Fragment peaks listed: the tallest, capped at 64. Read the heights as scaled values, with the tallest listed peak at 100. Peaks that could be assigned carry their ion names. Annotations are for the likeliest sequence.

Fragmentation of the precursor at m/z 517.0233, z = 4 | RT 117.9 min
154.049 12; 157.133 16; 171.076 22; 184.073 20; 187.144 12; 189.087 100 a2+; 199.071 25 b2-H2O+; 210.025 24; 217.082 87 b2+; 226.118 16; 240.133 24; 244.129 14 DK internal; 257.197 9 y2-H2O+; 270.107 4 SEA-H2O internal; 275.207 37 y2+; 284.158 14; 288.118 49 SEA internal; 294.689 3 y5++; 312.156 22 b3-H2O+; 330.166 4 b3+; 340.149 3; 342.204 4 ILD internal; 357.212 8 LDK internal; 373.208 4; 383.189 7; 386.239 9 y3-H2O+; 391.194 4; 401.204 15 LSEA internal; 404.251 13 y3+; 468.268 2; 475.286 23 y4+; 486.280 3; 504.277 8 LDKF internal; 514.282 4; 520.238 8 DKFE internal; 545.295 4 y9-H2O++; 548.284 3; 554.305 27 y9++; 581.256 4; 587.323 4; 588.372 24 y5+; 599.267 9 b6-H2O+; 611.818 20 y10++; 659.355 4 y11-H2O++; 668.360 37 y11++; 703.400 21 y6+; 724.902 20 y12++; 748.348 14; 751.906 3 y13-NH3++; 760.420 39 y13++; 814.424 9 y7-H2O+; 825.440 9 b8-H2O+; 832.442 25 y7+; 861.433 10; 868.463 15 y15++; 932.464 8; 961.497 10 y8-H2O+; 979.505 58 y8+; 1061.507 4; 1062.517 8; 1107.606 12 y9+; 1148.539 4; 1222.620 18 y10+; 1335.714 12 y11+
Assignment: DTLSEAILDKFEDLAEKK
Estimated probability: 99%
Could also be: none
Modifications: none
Monoisotopic mass: 2064.0627 Da
Mass error: +0.7 ppm
Explained intensity: 77%
Bonds covered: 14 of 17
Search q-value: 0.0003
Taxon: Salmo salar

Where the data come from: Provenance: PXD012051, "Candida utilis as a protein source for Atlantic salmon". The sample material stems from Salmo salar. Sample conditions: material: blood plasma. Cleaved with trypsin. Data were collected on Q Exactive.